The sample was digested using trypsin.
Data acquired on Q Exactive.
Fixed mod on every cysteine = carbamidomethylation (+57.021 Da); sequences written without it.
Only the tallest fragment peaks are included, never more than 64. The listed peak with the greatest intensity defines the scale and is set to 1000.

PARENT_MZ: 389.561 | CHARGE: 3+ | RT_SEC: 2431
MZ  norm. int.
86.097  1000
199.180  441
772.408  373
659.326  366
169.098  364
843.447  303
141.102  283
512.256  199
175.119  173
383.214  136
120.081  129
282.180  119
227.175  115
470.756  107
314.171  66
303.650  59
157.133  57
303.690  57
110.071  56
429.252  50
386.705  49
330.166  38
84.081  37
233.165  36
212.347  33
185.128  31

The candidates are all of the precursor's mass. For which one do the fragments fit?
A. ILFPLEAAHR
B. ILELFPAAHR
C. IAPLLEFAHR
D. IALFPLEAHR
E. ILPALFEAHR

Candidate E, ILPALFEAHR. Totals of matched b and y ions: 4 for A, 4 for B, 8 for C, 4 for D and 10 for E.

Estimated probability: 0.99
Annotation: 86.097 (imm L/I) | 110.071 (imm H) | 120.081 (imm F) | 141.102 (internal PA-CO) | 157.133 (internal AL-CO) | 169.098 (internal PA) | 175.119 (y1) | 185.128 (internal AL) | 199.180 (a2) | 227.175 (b2) | 282.180 (internal LPA) | 314.171 (y8+++) | 330.166 (y5++) | 383.214 (y3) | 386.705 (y6++) | 429.252 (internal PALF) | 470.756 (y8++) | 512.256 (y4) | 659.326 (y5) | 772.408 (y6) | 843.447 (y7)